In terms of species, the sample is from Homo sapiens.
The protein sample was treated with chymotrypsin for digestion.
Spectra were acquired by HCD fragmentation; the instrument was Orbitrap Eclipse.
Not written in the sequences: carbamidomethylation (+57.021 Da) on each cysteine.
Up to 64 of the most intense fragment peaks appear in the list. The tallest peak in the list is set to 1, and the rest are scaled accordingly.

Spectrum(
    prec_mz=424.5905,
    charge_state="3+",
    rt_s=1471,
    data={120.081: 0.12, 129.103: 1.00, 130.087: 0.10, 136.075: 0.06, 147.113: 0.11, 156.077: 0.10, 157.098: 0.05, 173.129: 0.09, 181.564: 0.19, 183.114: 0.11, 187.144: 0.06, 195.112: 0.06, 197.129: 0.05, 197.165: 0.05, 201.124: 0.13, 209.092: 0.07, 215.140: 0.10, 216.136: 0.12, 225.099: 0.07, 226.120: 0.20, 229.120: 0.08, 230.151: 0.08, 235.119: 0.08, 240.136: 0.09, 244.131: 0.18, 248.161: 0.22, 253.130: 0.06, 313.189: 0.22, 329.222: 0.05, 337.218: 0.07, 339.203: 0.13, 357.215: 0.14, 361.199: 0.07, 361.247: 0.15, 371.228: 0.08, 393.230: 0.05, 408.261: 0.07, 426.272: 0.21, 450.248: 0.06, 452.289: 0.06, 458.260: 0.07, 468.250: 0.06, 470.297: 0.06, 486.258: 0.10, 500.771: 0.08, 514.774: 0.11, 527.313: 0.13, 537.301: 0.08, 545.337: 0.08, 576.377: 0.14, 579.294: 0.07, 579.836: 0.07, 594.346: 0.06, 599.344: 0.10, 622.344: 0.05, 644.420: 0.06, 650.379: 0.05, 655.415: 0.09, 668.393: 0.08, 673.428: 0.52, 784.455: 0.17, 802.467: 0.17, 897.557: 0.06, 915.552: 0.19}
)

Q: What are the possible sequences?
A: LDKLEPSKITK
Confidence: near certain, 99%

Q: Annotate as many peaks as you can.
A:
147.113	y_1
248.161	y_2
361.247	y_3
576.377	y_5
673.428	y_6
337.218	y_6(2+)
802.467	y_7
915.552	y_8
579.836	y_10(2+)
229.120	b_2
357.215	b_3
470.297	b_4
599.344	b_5
129.103	y_1-18
130.087	y_1-17
230.151	y_2-18
655.415	y_6-18
784.455	y_7-18
393.230	y_7-17(2+)
339.203	b_3-18
452.289	b_4-18
201.124	a_2
329.222	a_3
313.189	int PSK
371.228	int KLE
426.272	int PSKI
486.258	int DKLE

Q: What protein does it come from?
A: ATP synthase F(1) complex subunit alpha, mitochondrial (ATP5F1A, P25705), residues 496 to 506.